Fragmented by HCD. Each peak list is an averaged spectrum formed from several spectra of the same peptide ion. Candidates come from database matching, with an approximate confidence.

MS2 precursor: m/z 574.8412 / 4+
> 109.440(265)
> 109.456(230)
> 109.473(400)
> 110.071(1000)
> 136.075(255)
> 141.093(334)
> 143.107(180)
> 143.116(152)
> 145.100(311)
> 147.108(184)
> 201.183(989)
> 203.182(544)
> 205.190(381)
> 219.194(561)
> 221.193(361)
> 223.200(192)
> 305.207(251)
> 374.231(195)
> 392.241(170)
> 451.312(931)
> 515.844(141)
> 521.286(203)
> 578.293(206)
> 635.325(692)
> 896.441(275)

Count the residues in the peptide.
A total of 14 residues.

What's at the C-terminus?
K = lysine.

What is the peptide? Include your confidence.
{"(+304.21)-SEGGFGGLGSLFK(+304.21)K(+304.21)": 0.99}

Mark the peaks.
451.312: y1 | 635.325: b4 | 896.441: b7 | 305.207: tag ion | 578.293: b3 | 521.286: b2 | 392.241: b1 | 515.844: y3 2+

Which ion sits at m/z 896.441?
The ion observed at m/z 896.441 is b7. It represents the first 7 residues (SEGGFGG), charge 1+.

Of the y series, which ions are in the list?
y1 and y3.

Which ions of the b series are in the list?
b1, b2, b3, b4 and b7.